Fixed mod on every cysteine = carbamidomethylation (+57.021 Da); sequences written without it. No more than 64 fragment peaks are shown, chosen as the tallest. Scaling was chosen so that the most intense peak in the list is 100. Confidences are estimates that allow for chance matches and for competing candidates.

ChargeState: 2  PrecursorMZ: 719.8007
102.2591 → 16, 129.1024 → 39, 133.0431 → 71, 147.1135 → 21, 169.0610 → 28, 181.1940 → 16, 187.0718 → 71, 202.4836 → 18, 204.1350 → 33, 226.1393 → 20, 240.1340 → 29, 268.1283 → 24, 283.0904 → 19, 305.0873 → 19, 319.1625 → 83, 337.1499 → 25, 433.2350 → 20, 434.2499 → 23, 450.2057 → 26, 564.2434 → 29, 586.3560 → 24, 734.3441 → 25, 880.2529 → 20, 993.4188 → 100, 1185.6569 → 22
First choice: EGVCGSDGLNMN(+0.98)GK
Reliability: high, 98%
Runners-up: -
Modifications: deamidation on N12
Elemental formula: C55H91N17O24S2
Intensity explained: 67%
Protein's organism: Escherichia coli
Ions assigned: 147.1135 is y1, 204.1350 is y2, 319.1625 is y3, 450.2057 is y4, 564.2434 is y5, 734.3441 is y7, 993.4188 is y10, 187.0718 is b2, 129.1024 is y1-H2O, 169.0610 is b2-H2O, 268.1283 is b3-H2O, 133.0431 is immonium C(cam)

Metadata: Species in the dataset: Escherichia coli and Bacillus subtilis subsp. subtilis 6051-HGW. Conditions of this sample: strain: K12; material: cells; medium: M9 minimal medium with glucose; treatment: glucose-2-13C labeling; dose: 0% 13C2 glucose (natural abundance). Digestion: trypsin. Note that the data were acquired on Q Exactive Plus with HCD fragmentation.